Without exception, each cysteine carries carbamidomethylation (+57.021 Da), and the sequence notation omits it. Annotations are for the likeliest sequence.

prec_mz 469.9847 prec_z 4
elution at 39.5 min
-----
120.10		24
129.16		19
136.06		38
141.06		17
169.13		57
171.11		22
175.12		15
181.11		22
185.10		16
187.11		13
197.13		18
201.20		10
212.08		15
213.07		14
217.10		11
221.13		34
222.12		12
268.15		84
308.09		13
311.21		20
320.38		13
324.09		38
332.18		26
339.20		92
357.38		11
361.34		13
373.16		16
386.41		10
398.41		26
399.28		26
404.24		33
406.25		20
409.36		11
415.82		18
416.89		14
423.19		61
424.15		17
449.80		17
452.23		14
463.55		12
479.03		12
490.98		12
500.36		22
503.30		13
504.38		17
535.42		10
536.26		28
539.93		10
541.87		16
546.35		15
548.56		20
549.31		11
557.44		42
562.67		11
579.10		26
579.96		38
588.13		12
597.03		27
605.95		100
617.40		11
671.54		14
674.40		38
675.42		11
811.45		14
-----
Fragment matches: 503.30 y4 | 617.40 y6 | 674.40 y7 | 811.45 y8 | 406.25 y8(2+) | 449.80 y9(2+) | 500.36 y10(2+) | 557.44 y11(2+) | 605.95 y12(2+) | 404.24 y12(3+) | 671.54 y13(2+) | 324.09 b2 | 423.19 b3 | 536.26 b4 | 136.06 immonium Y | 424.15 b3 iso1 | 675.42 y7 iso1
Shortlist: {"YCVLMPNTSHGGGISRK": "99%"}
Modifications: only the fixed ones | Molecular formula: C79H129N25O24S2 | Theoretical neutral mass: 1875.9084 Da | Intensity explained: 35% | Cleavages seen: 11 of 16 | Protein match: Ribonuclease E (rne, A0ABU5LQ99) | Location: 201-217

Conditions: The study covers Rhizobium sp. Leaf68 and Sphingomonas sp. Leaf257. Two leaf commensal bacteria, Sphingomonas Leaf257 and Rhizobium Leaf68, were recovered from Arabidopsis phyllosphere after mono- or co-colonization and their proteomes compared. Growth on agar served as a reference to in planta conditions. The aim was to test whether co-occurrence shifts proteome allocation. Digestion of the proteins employed trypsin. Run on Orbitrap Fusion, fragmented with HCD. Fragment tolerance: 0.5 m/z.